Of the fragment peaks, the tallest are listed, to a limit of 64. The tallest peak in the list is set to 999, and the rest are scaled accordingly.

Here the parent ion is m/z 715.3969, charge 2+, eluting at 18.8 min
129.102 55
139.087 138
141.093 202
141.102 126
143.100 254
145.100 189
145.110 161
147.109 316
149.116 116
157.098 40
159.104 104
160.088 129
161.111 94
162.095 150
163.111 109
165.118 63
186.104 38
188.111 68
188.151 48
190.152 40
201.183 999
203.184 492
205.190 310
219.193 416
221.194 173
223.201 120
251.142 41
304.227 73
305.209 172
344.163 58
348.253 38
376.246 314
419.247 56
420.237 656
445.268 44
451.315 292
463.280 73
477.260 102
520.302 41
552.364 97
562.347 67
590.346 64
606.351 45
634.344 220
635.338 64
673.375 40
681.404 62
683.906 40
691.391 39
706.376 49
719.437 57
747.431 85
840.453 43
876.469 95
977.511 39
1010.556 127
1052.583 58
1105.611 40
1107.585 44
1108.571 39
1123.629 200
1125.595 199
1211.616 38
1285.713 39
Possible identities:
- [iTRAQ8plex]-N[Deamidated]GITC[Carbamidomethyl]QK[iTRAQ8plex] [high, 98%]
Molecular formula: C46[13C]14H104N16[15N]2O19S | Calculated monoisotopic mass: 1428.7856 Da | Precursor error: -4.5 ppm | Share of listed intensity explained: 16% | Bonds covered: 5 of 6 | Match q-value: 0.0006 | Protein match: Plasminogen (PLG, P00747) | Protein's organism: Homo sapiens
Peak annotations:
129.102 55 ?
139.087 138 ?
141.093 202 ?
141.102 126 ?
143.100 254 ?
145.100 189 ?
145.110 161 ?
147.109 316 ?
149.116 116 ?
157.098 40 ?
159.104 104 ?
160.088 129 ?
161.111 94 ?
162.095 150 ?
163.111 109 ?
165.118 63 ?
186.104 38 ?
188.111 68 ?
188.151 48 ?
190.152 40 ?
201.183 999 ?
203.184 492 ?
205.190 310 ?
219.193 416 ?
221.194 173 ?
223.201 120 ?
251.142 41 ?
304.227 73 ?
305.209 172 ?
344.163 58 ?
348.253 38 ?
376.246 314 ?
419.247 56 ?
420.237 656 b1
445.268 44 ?
451.315 292 y1
463.280 73 ?
477.260 102 b2
520.302 41 ?
552.364 97 ?
562.347 67 a3
590.346 64 b3
606.351 45 ?
634.344 220 ?
635.338 64 ?
673.375 40 b4-H2O
681.404 62 ?
683.906 40 ?
691.391 39 b4
706.376 49 ?
719.437 57 ?
747.431 85 ?
840.453 43 y4
876.469 95 ?
977.511 39 ?
1010.556 127 y6
1052.583 58 ?
1105.611 40 ?
1107.585 44 ?
1108.571 39 ?
1123.629 200 ?
1125.595 199 ?
1211.616 38 ?
1285.713 39 ?

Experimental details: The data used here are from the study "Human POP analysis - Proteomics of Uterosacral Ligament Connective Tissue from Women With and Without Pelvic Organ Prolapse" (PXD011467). Species of origin: Homo sapiens. Sample conditions: material: uterosacral ligament connective tissue. Digestion enzyme: trypsin. Data were collected on Q Exactive.